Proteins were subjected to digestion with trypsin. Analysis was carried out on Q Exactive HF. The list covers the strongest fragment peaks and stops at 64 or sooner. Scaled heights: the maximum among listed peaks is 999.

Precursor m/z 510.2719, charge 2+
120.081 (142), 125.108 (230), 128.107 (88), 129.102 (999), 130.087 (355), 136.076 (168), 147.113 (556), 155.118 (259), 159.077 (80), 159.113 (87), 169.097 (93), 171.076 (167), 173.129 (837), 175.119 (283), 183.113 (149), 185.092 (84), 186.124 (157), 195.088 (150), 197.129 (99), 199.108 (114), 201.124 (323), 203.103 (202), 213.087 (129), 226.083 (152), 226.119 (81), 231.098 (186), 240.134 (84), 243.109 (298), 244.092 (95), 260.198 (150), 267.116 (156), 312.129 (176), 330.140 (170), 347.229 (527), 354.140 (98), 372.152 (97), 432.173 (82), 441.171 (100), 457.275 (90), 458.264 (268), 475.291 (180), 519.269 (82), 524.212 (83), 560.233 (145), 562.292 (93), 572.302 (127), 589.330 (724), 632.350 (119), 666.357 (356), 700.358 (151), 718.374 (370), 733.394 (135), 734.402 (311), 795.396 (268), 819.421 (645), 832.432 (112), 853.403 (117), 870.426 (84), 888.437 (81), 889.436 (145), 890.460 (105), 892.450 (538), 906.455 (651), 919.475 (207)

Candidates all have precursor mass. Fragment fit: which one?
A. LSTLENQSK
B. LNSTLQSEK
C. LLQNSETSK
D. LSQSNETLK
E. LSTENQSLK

Option E: LSTENQSLK.

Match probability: 99%
Ion assignments:
129.102 → y1-H2O
130.087 → y1-NH3
147.113 → y1
173.129 → a2
183.113 → b2-H2O
201.124 → b2
203.103 → internal-TE-CO
213.087 → internal-TE-H2O
226.083 → internal-EN-H2O
231.098 → internal-TE
243.109 → internal-NQ
244.092 → internal-EN
260.198 → y2
312.129 → internal-NQS-H2O
330.140 → internal-NQS
347.229 → y3
354.140 → internal-ENQ-H2O
372.152 → internal-ENQ
432.173 → internal-STEN
457.275 → y4-H2O
458.264 → y4-NH3
475.291 → y4
572.302 → y5-NH3
589.330 → y5
700.358 → y6-H2O
718.374 → y6
819.421 → y7
888.437 → y8-H2O
889.436 → y8-NH3
906.455 → y8